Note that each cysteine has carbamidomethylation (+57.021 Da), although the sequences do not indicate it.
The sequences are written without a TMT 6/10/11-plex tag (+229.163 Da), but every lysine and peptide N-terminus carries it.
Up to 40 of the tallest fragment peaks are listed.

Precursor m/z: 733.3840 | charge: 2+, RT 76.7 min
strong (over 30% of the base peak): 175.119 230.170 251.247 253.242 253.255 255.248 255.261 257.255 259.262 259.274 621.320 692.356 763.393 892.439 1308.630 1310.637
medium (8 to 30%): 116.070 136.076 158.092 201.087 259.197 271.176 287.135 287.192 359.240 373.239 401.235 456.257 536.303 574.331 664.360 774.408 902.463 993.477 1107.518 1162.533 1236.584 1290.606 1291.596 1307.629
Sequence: GNYGAAETNALR
Confidence: firm, 99%
PTMs: only the fixed ones
Chemical formula: C59[13C]4H101N18[15N]O21
Matched intensity: 40%
Source protein: DUF268 domain-containing protein (MGAL_10B077096, A0A8B6BU56)
Protein positions: 188-199
Organism: Mytilus galloprovincialis
Observed mass: 1464.753 Da
Peak labels: 136.076 = imm Y, 158.092 = y1-NH3, 175.119 = y1, 230.170 = cleaved tag, 259.197 = a1, 271.176 = y2-NH3, 287.135 = internal-TNA, 287.192 = b1, 359.240 = y3, 373.239 = a2, 401.235 = b2, 456.257 = y4-NH3, 536.303 = a3, 574.331 = y5, 621.320 = b4, 664.360 = a5, 692.356 = b5, 763.393 = b6, 774.408 = y7, 892.439 = b7, 902.463 = y9, 993.477 = b8, 1107.518 = b9

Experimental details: organism=Mytilus galloprovincialis. Sample conditions: material: oocytes; multiplexed conditions: seawater control, DMSO 1.5 M, ethylene glycol 1.5 M, each cryoprotectant with flash freezing or monitored slow freezing; fraction: 2. The protease here was trypsin. Source instrument: LTQ Orbitrap Elite.